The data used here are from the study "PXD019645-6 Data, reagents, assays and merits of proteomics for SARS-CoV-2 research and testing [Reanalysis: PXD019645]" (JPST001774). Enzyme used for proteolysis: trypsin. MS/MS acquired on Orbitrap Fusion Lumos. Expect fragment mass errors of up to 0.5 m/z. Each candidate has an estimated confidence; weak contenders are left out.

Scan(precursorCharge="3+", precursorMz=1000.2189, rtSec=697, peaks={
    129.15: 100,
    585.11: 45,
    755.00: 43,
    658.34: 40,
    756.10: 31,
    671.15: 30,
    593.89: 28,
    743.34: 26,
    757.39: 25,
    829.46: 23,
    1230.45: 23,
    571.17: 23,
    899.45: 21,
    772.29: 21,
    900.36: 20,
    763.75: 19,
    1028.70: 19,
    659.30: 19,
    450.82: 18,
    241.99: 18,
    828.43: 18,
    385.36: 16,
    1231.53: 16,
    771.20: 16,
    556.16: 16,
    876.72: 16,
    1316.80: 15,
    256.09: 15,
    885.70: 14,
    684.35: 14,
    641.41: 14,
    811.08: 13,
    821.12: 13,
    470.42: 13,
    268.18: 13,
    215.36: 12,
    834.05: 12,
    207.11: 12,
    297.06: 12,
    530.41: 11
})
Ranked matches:
1. RLTVTSLQETGLKVNQPASFAVQLNGAR: 0.90
Formula: C130H220N40O41 | Matched intensity: 45% | Cleavages seen: 9 of 27 | Measured neutral mass: 2997.635 Da | Residues whose order the peaks leave open: R1-V4, S6-Q8, E9-G11, L12-V14, Q16-F20, V22-Q23, L24-R28
Peak identities: 530.41 [y5] | 757.39 [y7] | 828.43 [y8] | 470.42 [b4] | 571.17 [b5] | 899.45 [b8] | 593.89 [b11^2+] | 763.75 [b14^2+] | 821.12 [b15^2+] | 755.00 [b14-H2O^2+] | 129.15 [a1] | 658.34 [y6 or b6] | 743.34 [y21^3+ or a7] | 876.72 [y25^3+ or b16-NH3^2+]